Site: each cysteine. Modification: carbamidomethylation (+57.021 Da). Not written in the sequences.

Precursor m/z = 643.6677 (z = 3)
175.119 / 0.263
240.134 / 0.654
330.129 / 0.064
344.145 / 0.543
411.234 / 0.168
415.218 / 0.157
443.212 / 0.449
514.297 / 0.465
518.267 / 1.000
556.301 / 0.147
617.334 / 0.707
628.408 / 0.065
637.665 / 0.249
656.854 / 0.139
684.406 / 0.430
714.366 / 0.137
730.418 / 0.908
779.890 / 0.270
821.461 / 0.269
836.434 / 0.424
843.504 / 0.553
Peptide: EKLMDYAEKHGIPIER
Confidence: 99%
Modified residues: none
Molecular formula: C85H137N23O26S
Theoretical neutral mass: 1927.9826 Da
Intensity explained: 43%
Bonds covered: 8 of 15
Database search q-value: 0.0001
Protein: Argininosuccinate synthase (argG, P59604)
Position in protein: 155-170
Species: Pseudomonas putida
Explained peaks: 175.119 = y1+ | 240.134 = b2-H2O+ | 411.234 = y7++ | 514.297 = y4+ | 637.665 = precursor-H2O+++ | 656.854 = y11++ | 684.406 = y6+ | 714.366 = y12++ | 779.890 = y13++ | 821.461 = y7+ | 836.434 = y14++
Likely co-fragmented peptide: IDDVILVGGQTR, charge 2, m/z 643.36; its peaks: 344.145 = b3+ | 443.212 = b4+ | 518.267 = y5+ | 556.301 = b5+ | 617.334 = y6+ | 730.418 = y7+ | 843.504 = y8+

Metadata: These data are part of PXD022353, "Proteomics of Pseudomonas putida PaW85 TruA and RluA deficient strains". Sample from Pseudomonas putida KT2440. Digestion enzyme: trypsin. MS/MS acquired on LTQ Orbitrap XL.